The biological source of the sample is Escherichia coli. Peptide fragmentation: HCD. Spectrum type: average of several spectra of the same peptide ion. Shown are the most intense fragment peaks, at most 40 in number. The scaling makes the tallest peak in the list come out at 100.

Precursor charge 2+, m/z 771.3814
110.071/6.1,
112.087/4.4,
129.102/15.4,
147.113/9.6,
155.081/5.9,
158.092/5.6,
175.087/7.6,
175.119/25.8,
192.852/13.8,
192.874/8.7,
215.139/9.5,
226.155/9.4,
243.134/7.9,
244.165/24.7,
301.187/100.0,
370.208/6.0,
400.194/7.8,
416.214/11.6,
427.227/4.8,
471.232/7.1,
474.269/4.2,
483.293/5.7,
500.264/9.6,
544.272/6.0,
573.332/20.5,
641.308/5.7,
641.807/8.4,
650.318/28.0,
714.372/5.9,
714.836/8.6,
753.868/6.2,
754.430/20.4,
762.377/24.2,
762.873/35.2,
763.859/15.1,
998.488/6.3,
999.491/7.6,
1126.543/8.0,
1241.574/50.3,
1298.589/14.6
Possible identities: {"LEQGDREGLQDGPK": "very strong, 99%"}
Molecular formula: C63H104N20O25
Calculated mass: 1540.7481 Da
Intensity explained: 71%
Backbone bonds with an ion: 9 of 13
Protein: Proline/betaine transporter (proP, P0C0L7)
Protein's organism: Escherichia coli
Peak annotations: 112.087 imm(R-NH3) | 129.102 y1-H2O | 147.113 y1 | 155.081 internal GP | 215.139 a2 | 226.155 y2-H2O | 243.134 b2 | 244.165 y2 | 301.187 y3 | 416.214 y4 | 500.264 y9^2 | 544.272 y5 | 641.807 y12-NH3^2 | 650.318 y12^2 | 714.372 y7 | 714.836 y13^2 | 762.377 p-H2O^2 | 762.873 p-NH3^2 | 998.488 b9 | 999.491 b9 iso1 | 1126.543 b10 | 1241.574 b11 | 1298.589 b12